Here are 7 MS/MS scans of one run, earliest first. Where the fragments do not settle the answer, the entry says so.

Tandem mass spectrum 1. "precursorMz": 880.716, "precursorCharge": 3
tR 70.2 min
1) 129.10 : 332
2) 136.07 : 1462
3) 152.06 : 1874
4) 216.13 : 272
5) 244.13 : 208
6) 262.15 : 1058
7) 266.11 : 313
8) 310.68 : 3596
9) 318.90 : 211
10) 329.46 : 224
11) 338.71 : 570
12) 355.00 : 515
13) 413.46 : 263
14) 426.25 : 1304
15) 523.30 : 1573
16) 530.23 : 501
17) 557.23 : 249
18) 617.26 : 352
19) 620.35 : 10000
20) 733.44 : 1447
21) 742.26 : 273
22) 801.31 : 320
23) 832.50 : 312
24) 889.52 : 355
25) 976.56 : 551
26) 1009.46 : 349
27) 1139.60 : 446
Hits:
1. HAASYSS(+79.97)DSENQGSYSGVIPPPPGR - 40%
2. HAASYSSDSENQGS(+79.97)YSGVIPPPPGR - 20%
3. HAASYSSDS(+79.97)ENQGSYSGVIPPPPGR - 20%
4. HAASYS(+79.97)SDSENQGSYSGVIPPPPGR - 5%
Protein: RalBP1-associated Eps domain-containing protein 1 (REPS1, Q96D71)
Labelled peaks (first sequence): 620.35 = y6, 310.68 = y6++, 523.30 = y5, 733.44 = y7, 426.25 = y4, 262.15 = y5++, 976.56 = y10, 530.23 = b5, 1139.60 = y11, 889.52 = y9, 617.26 = b6, 801.31 = b8-H3PO4, 832.50 = y8, 742.26 = b14-H2O++, 244.13 = int(SGV)

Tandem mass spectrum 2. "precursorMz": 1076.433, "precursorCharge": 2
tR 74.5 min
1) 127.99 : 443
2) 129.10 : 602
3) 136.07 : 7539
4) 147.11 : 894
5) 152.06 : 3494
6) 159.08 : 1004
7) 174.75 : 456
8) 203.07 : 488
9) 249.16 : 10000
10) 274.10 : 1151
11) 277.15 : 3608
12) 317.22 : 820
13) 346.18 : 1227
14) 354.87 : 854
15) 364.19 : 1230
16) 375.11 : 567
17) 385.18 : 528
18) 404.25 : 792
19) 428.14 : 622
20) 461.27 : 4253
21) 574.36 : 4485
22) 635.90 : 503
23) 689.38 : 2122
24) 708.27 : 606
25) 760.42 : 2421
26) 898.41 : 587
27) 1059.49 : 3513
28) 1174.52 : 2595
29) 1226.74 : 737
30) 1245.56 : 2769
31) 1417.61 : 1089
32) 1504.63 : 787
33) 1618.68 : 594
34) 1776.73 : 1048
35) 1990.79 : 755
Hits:
1. YLSADSGDADDS(+79.97)DADLGSAVK - 99%
Monoisotopic mass: 2150.8529 Da
Protein: Transcription termination factor 1 (TTF1, Q15361)
Labelled peaks: 249.16 = a2, 136.07 = imm(Y), 574.36 = y6, 461.27 = y5, 277.15 = b2, 1059.49 = y11-H3PO4, 1245.56 = y13-H3PO4, 1174.52 = y12-H3PO4, 760.42 = y8, 689.38 = y7, 364.19 = b3, 346.18 = b3-H2O, 274.10 = int(SAD), 1417.61 = y15-H3PO4, 159.08 = int(SA), 147.11 = y1, 317.22 = y3, 404.25 = y4, 1504.63 = y16-H3PO4, 129.10 = y1-H2O, 375.11 = int(DSGD), 203.07 = int(DS)

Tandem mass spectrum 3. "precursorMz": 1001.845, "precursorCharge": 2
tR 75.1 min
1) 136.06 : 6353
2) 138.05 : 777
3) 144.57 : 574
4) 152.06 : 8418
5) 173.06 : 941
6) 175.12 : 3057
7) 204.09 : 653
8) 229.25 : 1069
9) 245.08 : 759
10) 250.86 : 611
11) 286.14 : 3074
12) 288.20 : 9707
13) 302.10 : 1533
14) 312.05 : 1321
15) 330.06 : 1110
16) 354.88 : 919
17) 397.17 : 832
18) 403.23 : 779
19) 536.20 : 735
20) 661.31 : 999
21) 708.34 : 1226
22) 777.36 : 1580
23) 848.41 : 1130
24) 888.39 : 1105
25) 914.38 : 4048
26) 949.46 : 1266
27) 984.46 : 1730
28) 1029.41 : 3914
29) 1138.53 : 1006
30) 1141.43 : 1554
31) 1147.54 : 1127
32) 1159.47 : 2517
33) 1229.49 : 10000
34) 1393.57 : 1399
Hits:
1. IGDEY(+79.97)AEDS(+79.97)SDEEDIR - 40%
2. IGDEYAEDS(+79.97)S(+79.97)DEEDIR - 30%
3. IGDEY(+79.97)AEDSS(+79.97)DEEDIR - 20%
Protein: Ribosome biogenesis protein BOP1 (BOP1, Q14137)
Labelled peaks (first sequence): 288.20 = y2, 286.14 = b3, 175.12 = y1, 302.10 = int(GDE), 661.31 = y5, 397.17 = b4-H2O, 403.23 = y3

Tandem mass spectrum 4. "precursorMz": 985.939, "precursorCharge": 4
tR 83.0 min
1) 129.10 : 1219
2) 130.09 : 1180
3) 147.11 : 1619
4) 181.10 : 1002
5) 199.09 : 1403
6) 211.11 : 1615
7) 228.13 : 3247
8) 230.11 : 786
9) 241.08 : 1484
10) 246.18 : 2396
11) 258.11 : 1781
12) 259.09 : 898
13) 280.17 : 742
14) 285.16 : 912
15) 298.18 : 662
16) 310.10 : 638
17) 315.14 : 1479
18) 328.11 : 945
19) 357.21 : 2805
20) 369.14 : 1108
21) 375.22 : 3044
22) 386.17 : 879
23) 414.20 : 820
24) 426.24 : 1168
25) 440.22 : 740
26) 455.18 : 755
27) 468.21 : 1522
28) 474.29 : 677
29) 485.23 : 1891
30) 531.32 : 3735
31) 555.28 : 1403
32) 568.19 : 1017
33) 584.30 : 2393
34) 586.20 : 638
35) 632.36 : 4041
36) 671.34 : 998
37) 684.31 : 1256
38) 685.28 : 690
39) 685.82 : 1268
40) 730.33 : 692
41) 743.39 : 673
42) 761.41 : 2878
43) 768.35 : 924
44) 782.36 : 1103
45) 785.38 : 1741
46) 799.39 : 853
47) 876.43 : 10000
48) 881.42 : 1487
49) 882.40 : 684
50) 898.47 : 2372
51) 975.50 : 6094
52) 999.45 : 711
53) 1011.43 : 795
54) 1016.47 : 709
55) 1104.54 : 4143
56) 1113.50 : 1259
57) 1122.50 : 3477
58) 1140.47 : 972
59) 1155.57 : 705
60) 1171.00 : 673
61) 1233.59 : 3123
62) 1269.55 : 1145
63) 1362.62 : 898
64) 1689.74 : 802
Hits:
1. VQGEAVSNIQENTQTPTVQEES(+79.97)EEEEVDETGVEVK - 45%
2. VQGEAVSNIQENTQTPT(+79.97)VQEESEEEEVDETGVEVK - 25%
3. VQGEAVSNIQENTQT(+79.97)PTVQEESEEEEVDETGVEVK - 25%
Protein: Nascent polypeptide-associated complex subunit alpha (NACA, Q13765)
Labelled peaks (first sequence): 876.43 = y8, 975.50 = y9, 1104.54 = y10, 632.36 = y6, 531.32 = y5, 1122.50 = y20-H3PO4++, 228.13 = b2, 1233.59 = y11, 375.22 = y3, 761.41 = y7, 357.21 = y3-H2O, 246.18 = y2, 584.30 = b6, 898.47 = b9, 485.23 = b5, 258.11 = int(QE), 785.38 = b8, 147.11 = y1, 211.11 = b2-NH3, 468.21 = b5-NH3, 555.28 = int(PTVQE), 129.10 = y1-H2O, 130.09 = y1-NH3, 426.24 = int(PTVQ), 671.34 = b7, 768.35 = b8-NH3, 285.16 = b3, 1362.62 = y12, 386.17 = int(QGEA), 414.20 = b4, 1689.74 = y15-H3PO4, 230.11 = int(TQ), 280.17 = int(PTV-H2O), 1155.57 = b11, 474.29 = y4, 743.39 = y7-H2O, 298.18 = int(PTV)

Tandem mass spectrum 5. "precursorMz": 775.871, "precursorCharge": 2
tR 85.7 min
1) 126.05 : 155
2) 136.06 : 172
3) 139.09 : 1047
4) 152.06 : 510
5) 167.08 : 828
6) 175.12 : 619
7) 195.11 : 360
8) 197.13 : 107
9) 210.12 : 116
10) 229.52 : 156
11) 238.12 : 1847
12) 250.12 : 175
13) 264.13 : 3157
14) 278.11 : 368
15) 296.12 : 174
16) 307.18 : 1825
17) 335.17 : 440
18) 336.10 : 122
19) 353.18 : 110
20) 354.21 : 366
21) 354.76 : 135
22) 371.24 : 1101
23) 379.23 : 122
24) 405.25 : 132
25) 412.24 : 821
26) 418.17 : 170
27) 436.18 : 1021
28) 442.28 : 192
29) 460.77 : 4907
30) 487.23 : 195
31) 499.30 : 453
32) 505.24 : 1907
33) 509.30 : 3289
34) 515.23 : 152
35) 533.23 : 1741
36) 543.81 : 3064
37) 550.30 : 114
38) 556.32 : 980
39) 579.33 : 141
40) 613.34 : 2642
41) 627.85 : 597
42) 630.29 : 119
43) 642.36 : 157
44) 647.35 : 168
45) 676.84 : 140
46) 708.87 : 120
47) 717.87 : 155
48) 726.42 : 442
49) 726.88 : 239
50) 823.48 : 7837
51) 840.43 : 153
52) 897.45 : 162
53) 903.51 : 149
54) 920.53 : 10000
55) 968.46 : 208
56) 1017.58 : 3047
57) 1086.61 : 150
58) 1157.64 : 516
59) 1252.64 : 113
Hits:
1. (-17.03)-QSPAS(+79.97)PPPLGGGAPVR - 99%
Monoisotopic mass: 1549.7290 Da
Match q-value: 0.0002
Protein: Protein scribble homolog (SCRIB, Q14160)
Labelled peaks: 920.53 = y10, 823.48 = y9, 460.77 = y10++, 509.30 = y11++, 543.81 = y12-H3PO4++, 1017.58 = y11, 613.34 = y7, 533.23 = b6-H3PO4, 371.24 = y3, 436.18 = b5-H3PO4, 556.32 = y6, 412.24 = y9++, 175.12 = y1, 627.85 = y14-H3PO4++, 1157.64 = y13-H3PO4, 499.30 = y5, 726.42 = y8, 278.11 = b3-H2O, 354.21 = y3-NH3, 195.11 = int(PP), 726.88 = prec-H3PO4++, 442.28 = y4, 296.12 = b3, 897.45 = b10-H3PO4, 840.43 = b9-H3PO4, 1086.61 = y12-H3PO4, 903.51 = y10-NH3, 579.33 = y13-H3PO4++, 676.84 = y14++, 405.25 = int(PPPL), 336.10 = int(PAS(+79.97)), 630.29 = b7-H3PO4, 197.13 = int(PV)

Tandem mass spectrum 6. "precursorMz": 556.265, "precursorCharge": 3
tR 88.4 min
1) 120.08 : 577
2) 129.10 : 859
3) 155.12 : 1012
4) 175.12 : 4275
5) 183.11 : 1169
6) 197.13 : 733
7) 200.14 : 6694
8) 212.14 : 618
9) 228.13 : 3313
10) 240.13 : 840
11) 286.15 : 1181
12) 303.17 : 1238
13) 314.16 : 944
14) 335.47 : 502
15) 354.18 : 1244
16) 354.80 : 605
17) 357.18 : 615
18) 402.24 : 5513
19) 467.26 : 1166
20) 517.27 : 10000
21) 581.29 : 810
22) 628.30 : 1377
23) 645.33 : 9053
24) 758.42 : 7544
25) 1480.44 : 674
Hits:
1. NLGS(+79.97)INTELQDVQR - 85%
2. NLGSINT(+79.97)ELQDVQR - 15%
Monoisotopic mass: 1665.7723 Da
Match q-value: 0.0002
Protein: Vesicle-trafficking protein SEC22b (SEC22B, O75396)
Labelled peaks (first sequence): 517.27 = y4, 645.33 = y5, 758.42 = y6, 200.14 = a2, 402.24 = y3, 175.12 = y1, 228.13 = b2, 628.30 = y5-NH3, 354.18 = b4-H3PO4, 303.17 = y2, 286.15 = y2-NH3, 467.26 = b5-H3PO4, 314.16 = y5-H2O++, 357.18 = int(LQD)

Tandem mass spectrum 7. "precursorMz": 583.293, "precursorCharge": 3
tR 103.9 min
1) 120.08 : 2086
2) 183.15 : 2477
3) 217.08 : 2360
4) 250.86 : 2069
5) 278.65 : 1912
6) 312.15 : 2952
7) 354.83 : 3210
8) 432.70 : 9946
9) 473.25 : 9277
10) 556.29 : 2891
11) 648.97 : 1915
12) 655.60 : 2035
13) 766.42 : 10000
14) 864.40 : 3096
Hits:
1. DTIIDVVGAPLT(+79.97)PNSR - 90%
Monoisotopic mass: 1746.8553 Da
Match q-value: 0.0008
Protein: DNA methyltransferase 1-associated protein 1 (DMAP1, Q9NPF5)
Labelled peaks: 766.42 = y7-H3PO4, 432.70 = y7++, 473.25 = y4, 864.40 = y7, 312.15 = b3-H2O, 556.29 = y5-H3PO4, 217.08 = b2, 278.65 = y5-H3PO4++

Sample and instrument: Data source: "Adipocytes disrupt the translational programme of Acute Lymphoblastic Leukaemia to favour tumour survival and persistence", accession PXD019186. Sample source (organism): Homo sapiens. Enzymatic digestion was performed using trypsin. Mass spectrometer used: Q Exactive.